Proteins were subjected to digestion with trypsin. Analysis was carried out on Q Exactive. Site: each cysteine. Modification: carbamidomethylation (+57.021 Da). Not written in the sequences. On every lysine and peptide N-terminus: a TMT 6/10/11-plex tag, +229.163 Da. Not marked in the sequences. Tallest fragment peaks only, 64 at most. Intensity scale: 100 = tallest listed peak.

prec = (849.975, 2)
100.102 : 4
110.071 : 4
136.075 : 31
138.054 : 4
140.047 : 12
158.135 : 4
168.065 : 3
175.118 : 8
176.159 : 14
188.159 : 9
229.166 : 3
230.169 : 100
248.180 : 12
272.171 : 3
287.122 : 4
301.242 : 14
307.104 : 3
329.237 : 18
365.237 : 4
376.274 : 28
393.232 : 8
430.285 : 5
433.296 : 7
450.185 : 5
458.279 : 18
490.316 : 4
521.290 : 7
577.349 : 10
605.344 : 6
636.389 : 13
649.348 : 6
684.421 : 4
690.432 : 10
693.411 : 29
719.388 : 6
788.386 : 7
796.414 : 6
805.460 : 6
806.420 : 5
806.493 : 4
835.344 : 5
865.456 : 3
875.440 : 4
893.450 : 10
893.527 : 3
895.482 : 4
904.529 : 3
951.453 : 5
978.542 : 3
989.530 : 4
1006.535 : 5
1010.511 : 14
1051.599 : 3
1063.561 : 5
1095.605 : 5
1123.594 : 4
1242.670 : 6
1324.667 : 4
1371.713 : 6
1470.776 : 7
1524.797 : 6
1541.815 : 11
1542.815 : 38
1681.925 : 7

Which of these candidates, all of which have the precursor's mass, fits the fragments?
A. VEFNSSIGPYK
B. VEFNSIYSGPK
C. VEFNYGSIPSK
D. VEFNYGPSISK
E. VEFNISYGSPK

VEFNSSIGPYK, listed as A. The matched b and y ions number 13 for A, 7 for B, 5 for C, 5 for D and 5 for E.

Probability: 0.99
Annotation: 136.075 = immonium Y, 230.169 = tag ion, 301.242 = a1, 329.237 = b1, 376.274 = y1, 430.285 = a2, 458.279 = b2, 577.349 = a3, 605.344 = b3, 636.389 = y3, 693.411 = y4, 719.388 = b4, 806.420 = b5, 806.493 = y5, 865.456 = a6, 875.440 = b6-H2O, 893.450 = b6, 893.527 = y6, 978.542 = a7, 1006.535 = b7, 1063.561 = b8